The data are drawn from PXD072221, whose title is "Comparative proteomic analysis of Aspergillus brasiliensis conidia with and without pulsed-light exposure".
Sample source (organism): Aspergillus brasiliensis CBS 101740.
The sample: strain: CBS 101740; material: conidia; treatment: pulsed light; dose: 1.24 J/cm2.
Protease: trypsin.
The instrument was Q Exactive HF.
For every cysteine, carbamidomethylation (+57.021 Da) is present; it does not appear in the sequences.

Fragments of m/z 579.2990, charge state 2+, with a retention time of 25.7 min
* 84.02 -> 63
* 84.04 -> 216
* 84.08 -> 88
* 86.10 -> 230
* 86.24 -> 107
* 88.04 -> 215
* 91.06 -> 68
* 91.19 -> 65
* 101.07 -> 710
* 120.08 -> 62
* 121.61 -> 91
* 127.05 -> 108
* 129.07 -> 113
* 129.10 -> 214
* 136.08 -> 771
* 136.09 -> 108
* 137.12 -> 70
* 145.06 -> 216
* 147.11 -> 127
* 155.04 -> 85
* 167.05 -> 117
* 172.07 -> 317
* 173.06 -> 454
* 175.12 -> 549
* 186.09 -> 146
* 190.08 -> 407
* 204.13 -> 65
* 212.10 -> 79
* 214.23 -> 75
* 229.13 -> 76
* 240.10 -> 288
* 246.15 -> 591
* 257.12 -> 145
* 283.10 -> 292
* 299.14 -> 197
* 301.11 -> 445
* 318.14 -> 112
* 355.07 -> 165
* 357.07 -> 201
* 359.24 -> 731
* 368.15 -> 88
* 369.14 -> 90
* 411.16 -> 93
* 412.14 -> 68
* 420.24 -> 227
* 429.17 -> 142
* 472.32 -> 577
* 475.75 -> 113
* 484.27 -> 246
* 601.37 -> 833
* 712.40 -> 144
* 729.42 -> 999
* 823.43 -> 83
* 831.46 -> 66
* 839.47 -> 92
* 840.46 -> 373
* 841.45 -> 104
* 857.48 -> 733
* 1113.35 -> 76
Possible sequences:
1. DGQQQEILAR	confident
Modifications: none | Monoisotopic mass: 1156.5836 Da | Cleavages seen: 8 of 9 | Protein: Plasma membrane ATPase (ASPBRDRAFT_131155, A0A1L9UCL1) | Residues: 207-216 | Protein's organism: Aspergillus brasiliensis | Order not shown by the fragments: D1-G2
Identified fragments:
* 84.02 -> 63 "unknown"
* 84.04 -> 216 "E-H2O immonium"
* 84.08 -> 88 "unknown"
* 86.10 -> 230 "L/I immonium"
* 86.24 -> 107 "unknown"
* 88.04 -> 215 "a1"
* 91.06 -> 68 "unknown"
* 91.19 -> 65 "unknown"
* 101.07 -> 710 "Q immonium"
* 120.08 -> 62 "unknown"
* 121.61 -> 91 "unknown"
* 127.05 -> 108 "unknown"
* 129.07 -> 113 "unknown"
* 129.10 -> 214 "unknown"
* 136.08 -> 771 "unknown"
* 136.09 -> 108 "unknown"
* 137.12 -> 70 "unknown"
* 145.06 -> 216 "a2"
* 147.11 -> 127 "unknown"
* 155.04 -> 85 "b2-H2O"
* 167.05 -> 117 "unknown"
* 172.07 -> 317 "unknown"
* 173.06 -> 454 "b2"
* 175.12 -> 549 "y1"
* 186.09 -> 146 "int(GQ)"
* 190.08 -> 407 "unknown"
* 204.13 -> 65 "unknown"
* 212.10 -> 79 "unknown"
* 214.23 -> 75 "unknown"
* 229.13 -> 76 "y2-NH3"
* 240.10 -> 288 "unknown"
* 246.15 -> 591 "y2"
* 257.12 -> 145 "int(QQ)"
* 283.10 -> 292 "b3-H2O"
* 299.14 -> 197 "unknown"
* 301.11 -> 445 "b3"
* 318.14 -> 112 "unknown"
* 355.07 -> 165 "unknown"
* 357.07 -> 201 "unknown"
* 359.24 -> 731 "y3"
* 368.15 -> 88 "unknown"
* 369.14 -> 90 "unknown"
* 411.16 -> 93 "b4-H2O"
* 412.14 -> 68 "b4-NH3"
* 420.24 -> 227 "y7-H2O^2+"
* 429.17 -> 142 "b4"
* 472.32 -> 577 "y4"
* 475.75 -> 113 "unknown"
* 484.27 -> 246 "y8-H2O^2+"
* 601.37 -> 833 "y5"
* 712.40 -> 144 "y6-NH3"
* 729.42 -> 999 "y6"
* 823.43 -> 83 "unknown"
* 831.46 -> 66 "unknown"
* 839.47 -> 92 "y7-H2O"
* 840.46 -> 373 "y7-NH3"
* 841.45 -> 104 "unknown"
* 857.48 -> 733 "y7"
* 1113.35 -> 76 "unknown"